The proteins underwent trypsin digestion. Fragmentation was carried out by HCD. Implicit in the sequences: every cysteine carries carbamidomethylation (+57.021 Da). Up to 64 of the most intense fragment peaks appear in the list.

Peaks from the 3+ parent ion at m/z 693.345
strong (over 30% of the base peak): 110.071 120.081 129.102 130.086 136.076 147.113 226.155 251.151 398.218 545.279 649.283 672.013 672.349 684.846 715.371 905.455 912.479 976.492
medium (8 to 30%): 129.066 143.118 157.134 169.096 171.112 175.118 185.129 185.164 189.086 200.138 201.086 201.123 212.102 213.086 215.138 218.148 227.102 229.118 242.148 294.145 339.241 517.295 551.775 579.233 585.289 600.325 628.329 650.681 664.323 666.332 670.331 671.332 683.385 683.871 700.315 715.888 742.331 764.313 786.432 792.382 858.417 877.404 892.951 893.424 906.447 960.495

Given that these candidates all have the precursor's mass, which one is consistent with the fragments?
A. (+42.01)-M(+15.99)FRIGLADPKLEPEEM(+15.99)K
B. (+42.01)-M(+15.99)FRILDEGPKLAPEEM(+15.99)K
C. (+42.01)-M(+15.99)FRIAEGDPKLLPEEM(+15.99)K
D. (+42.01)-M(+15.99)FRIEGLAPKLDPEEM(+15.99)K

D.

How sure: 99%
Assignments:
ion	m/z
y1-H2O	129.10
Imm-F	120.08
b8	976.49
y1	147.11
y12++	672.35
prec-CH4SO+++	672.01
y1-NH3	130.09
b12++	715.37
y5	649.28
b7	905.46
y9++	551.78
y2	294.15
y6	764.31
b15++	892.95
b6	792.38
y5-CH4SO	585.29
y3++	212.10
int. GLA	242.15
y6-CH4SO	700.32
int. PKL	339.24
y7	877.40